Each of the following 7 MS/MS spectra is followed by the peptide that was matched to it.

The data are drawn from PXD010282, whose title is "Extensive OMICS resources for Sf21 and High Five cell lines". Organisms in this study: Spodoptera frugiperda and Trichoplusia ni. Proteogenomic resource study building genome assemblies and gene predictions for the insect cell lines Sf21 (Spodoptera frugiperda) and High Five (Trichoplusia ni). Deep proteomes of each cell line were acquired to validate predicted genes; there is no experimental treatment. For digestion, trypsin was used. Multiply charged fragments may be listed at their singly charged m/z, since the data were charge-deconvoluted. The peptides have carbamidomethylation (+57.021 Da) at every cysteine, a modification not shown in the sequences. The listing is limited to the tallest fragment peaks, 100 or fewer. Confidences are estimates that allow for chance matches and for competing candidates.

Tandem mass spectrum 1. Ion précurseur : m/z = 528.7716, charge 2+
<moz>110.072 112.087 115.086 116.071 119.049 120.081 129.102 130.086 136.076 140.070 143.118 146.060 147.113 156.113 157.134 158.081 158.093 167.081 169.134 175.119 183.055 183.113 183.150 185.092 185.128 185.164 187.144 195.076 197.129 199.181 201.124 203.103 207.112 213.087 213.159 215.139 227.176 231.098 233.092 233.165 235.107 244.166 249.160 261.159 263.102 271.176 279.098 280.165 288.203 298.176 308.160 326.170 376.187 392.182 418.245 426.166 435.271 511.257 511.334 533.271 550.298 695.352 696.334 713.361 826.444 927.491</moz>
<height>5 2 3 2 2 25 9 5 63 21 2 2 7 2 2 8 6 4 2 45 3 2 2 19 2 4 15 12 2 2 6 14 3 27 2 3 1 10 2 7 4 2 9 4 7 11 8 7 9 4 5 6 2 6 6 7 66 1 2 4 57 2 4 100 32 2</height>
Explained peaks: 175.119 y1 +R | 288.203 y2 +L | 435.271 y3 +F | 550.298 y4 +D | 713.361 y5 +Y | 826.444 y6 +I | 927.491 y7 +T | 231.098 b2 +ET | 158.093 y1-NH3 | 271.176 y2-NH3 | 418.245 y3-NH3 | 533.271 y4-NH3 | 695.352 y5-H2O | 696.334 y5-NH3 | 213.087 b2-H2O | 326.170 b3-H2O | 203.103 a2 | 187.144 TI-CO internal | 197.129 TI-H2O internal | 215.139 TI internal | 233.165 FL-CO internal | 235.107 DF-CO internal | 261.159 FL internal | 263.102 DF internal | 279.098 YD internal | 376.187 DFL internal | 392.182 IYD internal | 426.166 YDF internal | 112.087 imm R-NH3 | 120.081 imm F | 136.076 imm Y
Top hit: ETIYDFLR
How sure: 99%

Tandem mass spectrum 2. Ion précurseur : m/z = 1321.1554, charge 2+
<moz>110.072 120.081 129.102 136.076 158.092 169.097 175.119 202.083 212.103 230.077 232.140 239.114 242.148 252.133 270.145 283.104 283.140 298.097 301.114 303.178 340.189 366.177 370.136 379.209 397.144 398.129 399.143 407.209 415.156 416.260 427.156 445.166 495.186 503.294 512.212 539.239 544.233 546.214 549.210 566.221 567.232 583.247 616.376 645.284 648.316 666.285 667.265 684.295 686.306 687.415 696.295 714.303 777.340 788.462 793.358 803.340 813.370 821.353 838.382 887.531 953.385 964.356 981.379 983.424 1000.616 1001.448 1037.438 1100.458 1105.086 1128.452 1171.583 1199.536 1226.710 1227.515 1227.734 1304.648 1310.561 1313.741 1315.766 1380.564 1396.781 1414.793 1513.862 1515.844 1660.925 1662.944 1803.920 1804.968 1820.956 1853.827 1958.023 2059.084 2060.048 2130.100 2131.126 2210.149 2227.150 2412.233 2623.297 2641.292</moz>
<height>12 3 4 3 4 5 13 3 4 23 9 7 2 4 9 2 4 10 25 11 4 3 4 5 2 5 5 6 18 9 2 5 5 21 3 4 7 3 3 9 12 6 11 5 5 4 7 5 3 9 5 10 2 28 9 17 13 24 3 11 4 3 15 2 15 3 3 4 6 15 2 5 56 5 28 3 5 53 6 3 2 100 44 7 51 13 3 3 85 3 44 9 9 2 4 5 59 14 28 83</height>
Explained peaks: 175.119 y1 +R | 232.140 y2 +G | 303.178 y3 +A | 416.260 y4 +L | 503.294 y5 +S | 616.376 y6 +L | 687.415 y7 +A | 788.462 y8 +T | 887.531 y9 +V | 1000.616 y10 +L | 1226.710 y12 +PE | 1313.741 y13 +S | 1414.793 y14 +T | 1513.862 y15 +V | 1660.925 y16 +F | 1820.956 y17 +C | 1958.023 y18 +H | 2130.100 y20 +AT | 2227.150 y21 +P | 2412.233 y23 +AN | 230.077 b2 +ND | 301.114 b3 +A | 415.156 b4 +N | 512.212 b5 +P | 583.247 b6 +A | 684.295 b7 +T | 821.353 b8 +H | 981.379 b9 +C | 1128.452 b10 +F | 1227.515 b11 +V | 158.092 y1-NH3 | 1396.781 y14-H2O | 1803.920 y17-NH3 | 283.104 b3-H2O | 397.144 b4-H2O | 398.129 b4-NH3 | 495.186 b5-NH3 | 566.221 b6-NH3 | 666.285 b7-H2O | 667.265 b7-NH3 | 803.340 b8-H2O | 964.356 b9-NH3 | 1310.561 b12-H2O | 202.083 a2 | 793.358 a8 | 953.385 a9 | 1100.458 a10 | 2641.292 precursor | 169.097 PA internal | 212.103 NP internal | 239.114 TH internal | 242.148 LAG internal | 252.133 PAT-H2O internal | 270.145 PAT internal | 283.140 ANP internal | 298.097 HC internal | 340.189 PEL internal | 399.143 THC internal | 445.166 HCF internal | 544.233 HCFV internal | 546.214 THCF internal | 567.232 PATHC internal | 714.303 PATHCF internal | 110.072 imm H | 120.081 imm F
Top hit: NDANPATHCFVTSPELVTALSLAGR
How sure: 99%

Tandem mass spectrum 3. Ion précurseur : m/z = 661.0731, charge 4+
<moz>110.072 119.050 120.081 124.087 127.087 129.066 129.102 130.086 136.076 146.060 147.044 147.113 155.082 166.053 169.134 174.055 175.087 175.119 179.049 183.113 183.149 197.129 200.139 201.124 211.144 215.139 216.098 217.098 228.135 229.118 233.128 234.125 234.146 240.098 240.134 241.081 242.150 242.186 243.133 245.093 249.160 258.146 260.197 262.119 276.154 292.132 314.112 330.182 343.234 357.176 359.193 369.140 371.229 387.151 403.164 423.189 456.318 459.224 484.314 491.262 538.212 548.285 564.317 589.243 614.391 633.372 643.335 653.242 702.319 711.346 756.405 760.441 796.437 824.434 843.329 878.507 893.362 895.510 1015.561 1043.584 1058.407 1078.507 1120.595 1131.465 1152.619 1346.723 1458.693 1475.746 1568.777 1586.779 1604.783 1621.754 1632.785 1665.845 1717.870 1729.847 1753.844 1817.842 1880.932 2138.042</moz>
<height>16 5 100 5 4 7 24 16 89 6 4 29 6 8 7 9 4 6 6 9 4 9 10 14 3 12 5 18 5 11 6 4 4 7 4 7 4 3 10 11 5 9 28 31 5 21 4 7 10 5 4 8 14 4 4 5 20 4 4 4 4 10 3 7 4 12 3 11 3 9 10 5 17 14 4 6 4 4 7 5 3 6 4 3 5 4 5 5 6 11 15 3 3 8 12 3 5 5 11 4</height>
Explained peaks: 147.113 y1 +K | 260.197 y2 +I | 456.318 y4 +PV | 614.391 y6 +SA | 878.507 y8 +TY | 1015.561 y9 +H | 1152.619 y10 +H | 1475.746 y13 +EGH | 1604.783 y14 +E | 1717.870 y15 +I | 1880.932 y16 +Y | 2138.042 y18 +EQ | 262.119 b2 +FN | 129.102 y1-H2O | 130.086 y1-NH3 | 242.186 y2-H2O | 1586.779 y14-H2O | 245.093 b2-NH3 | 234.125 a2 | 169.134 PV-CO internal | 197.129 PV internal | 200.139 NL-CO internal | 215.139 LE-CO internal | 228.135 NL internal | 243.133 LE internal | 292.132 QY internal | 357.176 NLE internal | 369.140 EEQ-H2O internal | 387.151 EEQ internal | 423.189 TYSA internal | 110.072 imm H | 120.081 imm F | 136.076 imm Y
Top hit: FNLEEQYIEEGHHHTYSAPVIK
How sure: 99%

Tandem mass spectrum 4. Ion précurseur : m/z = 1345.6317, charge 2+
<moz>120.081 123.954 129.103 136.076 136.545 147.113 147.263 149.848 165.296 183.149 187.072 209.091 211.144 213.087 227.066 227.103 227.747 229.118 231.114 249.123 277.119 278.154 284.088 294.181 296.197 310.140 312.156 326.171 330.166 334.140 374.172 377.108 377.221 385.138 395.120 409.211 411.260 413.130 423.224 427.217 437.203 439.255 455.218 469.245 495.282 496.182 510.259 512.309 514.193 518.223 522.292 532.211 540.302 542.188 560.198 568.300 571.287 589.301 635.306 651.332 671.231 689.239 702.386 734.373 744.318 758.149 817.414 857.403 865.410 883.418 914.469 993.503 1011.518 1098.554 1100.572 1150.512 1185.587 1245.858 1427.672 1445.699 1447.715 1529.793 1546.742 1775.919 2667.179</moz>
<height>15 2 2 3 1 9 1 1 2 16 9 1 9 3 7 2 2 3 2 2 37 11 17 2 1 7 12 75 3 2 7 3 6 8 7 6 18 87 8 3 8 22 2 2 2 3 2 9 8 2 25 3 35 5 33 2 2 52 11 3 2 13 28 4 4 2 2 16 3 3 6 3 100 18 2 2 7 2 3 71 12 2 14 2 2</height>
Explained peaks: 147.113 y1 +K | 278.154 y2 +M | 377.221 y3 +V | 589.301 y5 +PD | 702.386 y6 +L | 817.414 y7 +D | 914.469 y8 +P | 1011.518 y9 +P | 1098.554 y10 +S | 1185.587 y11 +S | 1445.699 y13 +PY | 1546.742 y14 +T | 129.103 y1-H2O | 571.287 y5-H2O | 993.503 y9-H2O | 227.066 b2-NH3 | 284.088 b3-NH3 | 413.130 b4-NH3 | 560.198 b5-NH3 | 689.239 b6-NH3 | 183.149 PL-CO internal | 187.072 GE internal | 209.091 EP-H2O internal | 211.144 PL internal | 213.087 PD internal | 227.103 EP internal | 229.118 LD internal | 231.114 VM internal | 249.123 EF-CO internal | 277.119 EF internal | 310.140 PPD internal | 312.156 PDV internal | 326.171 PLD internal | 330.166 DLT internal | 334.140 GEF internal | 374.172 FEP internal | 423.224 PPDL internal | 427.217 DLTP internal | 439.255 PLDL internal | 540.302 PLDLT internal | 635.306 PPDLPD internal | 120.081 imm F | 136.076 imm Y
Top hit: ENGEFEPLDLTPYSSPPDLPDVMK
How sure: 95%

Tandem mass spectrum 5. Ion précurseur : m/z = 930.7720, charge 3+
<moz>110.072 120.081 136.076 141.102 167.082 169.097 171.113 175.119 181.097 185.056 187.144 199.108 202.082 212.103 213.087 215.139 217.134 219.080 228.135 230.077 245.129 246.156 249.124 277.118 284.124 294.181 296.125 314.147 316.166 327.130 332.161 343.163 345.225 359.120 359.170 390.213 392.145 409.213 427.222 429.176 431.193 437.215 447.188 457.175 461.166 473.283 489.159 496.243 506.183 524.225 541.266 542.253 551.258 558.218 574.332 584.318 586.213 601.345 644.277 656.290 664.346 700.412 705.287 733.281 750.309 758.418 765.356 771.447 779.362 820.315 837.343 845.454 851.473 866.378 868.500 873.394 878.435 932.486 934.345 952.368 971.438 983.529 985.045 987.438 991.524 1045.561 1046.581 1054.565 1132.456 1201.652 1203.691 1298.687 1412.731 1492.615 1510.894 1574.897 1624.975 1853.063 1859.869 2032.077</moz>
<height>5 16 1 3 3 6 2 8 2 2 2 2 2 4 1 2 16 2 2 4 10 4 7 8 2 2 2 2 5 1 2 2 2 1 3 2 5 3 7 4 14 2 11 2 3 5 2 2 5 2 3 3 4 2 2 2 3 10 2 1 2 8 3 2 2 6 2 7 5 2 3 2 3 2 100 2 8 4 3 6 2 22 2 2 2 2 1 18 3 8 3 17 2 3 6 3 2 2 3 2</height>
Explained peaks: 175.119 y1 +R | 246.156 y2 +A | 345.225 y3 +V | 473.283 y4 +Q | 601.345 y5 +Q | 700.412 y6 +V | 771.447 y7 +A | 868.500 y8 +P | 983.529 y9 +D | 1054.565 y10 +A | 1298.687 y12 +PF | 1412.731 y13 +N | 277.118 b2 +FE | 392.145 b3 +D | 506.183 b4 +N | 750.309 b6 +PF | 837.343 b7 +S | 952.368 b8 +D | 1492.615 b13 | 584.318 y5-NH3 | 851.473 y8-NH3 | 489.159 b4-NH3 | 586.213 b5-NH3 | 733.281 b6-NH3 | 820.315 b7-NH3 | 1132.456 b10-H2O | 249.124 a2 | 141.102 PA-CO internal | 169.097 PA internal | 171.113 AV internal | 181.097 PT-H2O internal | 187.144 TI-CO internal | 199.108 PT internal | 202.082 DN-CO internal | 212.103 NP internal | 213.087 DP internal | 215.139 TI internal | 217.134 PF-CO internal | 228.135 VQ internal | 230.077 DN internal | 245.129 PF internal | 284.124 ADP internal | 316.166 PFA internal | 327.130 DNP internal | 332.161 PFS internal | 343.163 IDN internal | 359.120 EDN internal | 359.170 NPF internal | 427.222 DPTI internal | 431.193 PFAD internal | 447.188 PFSD internal | 541.266 PTIDN internal | 120.081 imm F
Top hit: FEDNPFSDPTIDNPFADPAVQQVAR
How sure: 99%

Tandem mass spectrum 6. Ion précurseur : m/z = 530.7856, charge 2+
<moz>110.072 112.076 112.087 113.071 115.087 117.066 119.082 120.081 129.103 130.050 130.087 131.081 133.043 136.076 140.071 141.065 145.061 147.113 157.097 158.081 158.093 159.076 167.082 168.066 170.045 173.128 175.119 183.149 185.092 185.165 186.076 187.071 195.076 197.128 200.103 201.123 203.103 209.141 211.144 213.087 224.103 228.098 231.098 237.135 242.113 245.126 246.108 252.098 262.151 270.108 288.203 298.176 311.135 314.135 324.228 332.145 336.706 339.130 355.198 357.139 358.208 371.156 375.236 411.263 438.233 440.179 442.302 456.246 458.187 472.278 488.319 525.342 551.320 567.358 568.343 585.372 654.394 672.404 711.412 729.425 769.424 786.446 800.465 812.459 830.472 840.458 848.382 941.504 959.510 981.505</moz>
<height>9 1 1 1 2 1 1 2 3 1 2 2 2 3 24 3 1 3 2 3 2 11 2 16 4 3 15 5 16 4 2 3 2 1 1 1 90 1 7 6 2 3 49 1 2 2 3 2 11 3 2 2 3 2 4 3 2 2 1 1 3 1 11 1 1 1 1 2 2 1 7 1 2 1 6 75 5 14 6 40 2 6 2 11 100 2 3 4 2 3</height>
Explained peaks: 175.119 y1 +R | 262.151 y2 +S | 375.236 y3 +L | 488.319 y4 +L | 585.372 y5 +P | 672.404 y6 +S | 336.706 y6 2+ | 729.425 y7 +G | 830.472 y8 +T | 959.510 y9 +E | 231.098 b2 +TE | 332.145 b3 +T | 158.093 y1-NH3 | 245.126 y2-NH3 | 358.208 y3-NH3 | 567.358 y5-H2O | 568.343 y5-NH3 | 654.394 y6-H2O | 711.412 y7-H2O | 812.459 y8-H2O | 941.504 y9-H2O | 213.087 b2-H2O | 314.135 b3-H2O | 371.156 b4-H2O | 458.187 b5-H2O | 203.103 a2 | 117.066 GS-CO internal | 131.081 TG-CO internal | 141.065 TG-H2O internal | 145.061 GS internal | 157.097 SP-CO internal | 159.076 TG internal | 167.082 SP-H2O internal | 173.128 LS-CO internal | 183.149 PL-CO internal | 185.092 SP internal | 201.123 LS internal | 211.144 PL internal | 224.103 GSP-H2O internal | 228.098 TGS-H2O internal | 242.113 GSP internal | 246.108 TGS internal | 298.176 SPL internal | 324.228 PLL internal | 355.198 GSPL internal | 411.263 SPLL internal | 112.087 imm R-NH3
Top hit: TETGSPLLSR
How sure: 99%

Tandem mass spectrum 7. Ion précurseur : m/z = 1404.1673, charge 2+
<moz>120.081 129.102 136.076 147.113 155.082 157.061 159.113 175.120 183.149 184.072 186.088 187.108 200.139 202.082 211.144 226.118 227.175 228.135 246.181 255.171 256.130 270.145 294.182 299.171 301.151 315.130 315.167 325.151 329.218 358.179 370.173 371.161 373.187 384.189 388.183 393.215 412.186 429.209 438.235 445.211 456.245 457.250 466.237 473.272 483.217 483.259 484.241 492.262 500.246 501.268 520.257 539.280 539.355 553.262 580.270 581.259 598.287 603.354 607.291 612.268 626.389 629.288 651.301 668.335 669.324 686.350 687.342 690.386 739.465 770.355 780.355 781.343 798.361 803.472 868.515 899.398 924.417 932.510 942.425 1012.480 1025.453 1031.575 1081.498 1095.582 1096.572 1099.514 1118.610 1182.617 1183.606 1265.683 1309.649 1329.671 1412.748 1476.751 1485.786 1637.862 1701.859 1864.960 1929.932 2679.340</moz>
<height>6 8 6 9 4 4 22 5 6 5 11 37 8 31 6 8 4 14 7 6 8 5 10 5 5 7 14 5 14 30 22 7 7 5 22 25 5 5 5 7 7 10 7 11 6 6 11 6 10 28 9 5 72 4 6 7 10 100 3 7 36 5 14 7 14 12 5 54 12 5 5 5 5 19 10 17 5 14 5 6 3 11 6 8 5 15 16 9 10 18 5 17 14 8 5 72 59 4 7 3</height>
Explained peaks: 147.113 y1 +K | 246.181 y2 +V | 393.215 y3 +M(ox) | 603.354 y5 +PL | 690.386 y6 +S | 803.472 y7 +L | 932.510 y8 +E | 1095.582 y9 +Y | 1182.617 y10 +S | 1329.671 y11 +F | 1476.751 y12 +F | 1701.859 y15 +PGA | 187.108 b2 +SV | 388.183 b4 +SN | 501.268 b5 +I | 686.350 b7 +NA | 129.102 y1-H2O | 329.218 y3-CH4SO | 539.355 y5-CH4SO | 626.389 y6-CH4SO | 868.515 y8-CH4SO | 1031.575 y9-CH4SO | 1118.610 y10-CH4SO | 1265.683 y11-CH4SO | 1412.748 y12-CH4SO | 1637.862 y15-CH4SO | 256.130 b3-H2O | 370.173 b4-H2O | 371.161 b4-NH3 | 483.259 b5-H2O | 484.241 b5-NH3 | 598.287 b6-NH3 | 668.335 b7-H2O | 669.324 b7-NH3 | 798.361 b8-NH3 | 942.425 b10-NH3 | 159.113 a2 | 473.272 a5 | 155.082 PG internal | 183.149 PL-CO internal | 184.072 SN-H2O internal | 186.088 NA internal | 200.139 NI-CO internal | 202.082 SN internal | 211.144 PL internal | 226.118 PGA internal | 228.135 NI internal | 299.171 INA internal | 301.151 VSN internal | 315.130 NAE internal | 315.167 SNI internal | 358.179 PLM(ox) internal | 373.187 PGAF internal | 429.209 SNIN internal | 445.211 SPLM(ox) internal | 457.250 PLM(ox)V internal | 520.257 PGAFF internal | 607.291 PGAFFS internal | 120.081 imm F | 136.076 imm Y
Top hit: SVSNINAESGM(ox)PGAFFSYELSPLM(ox)VK
How sure: 99%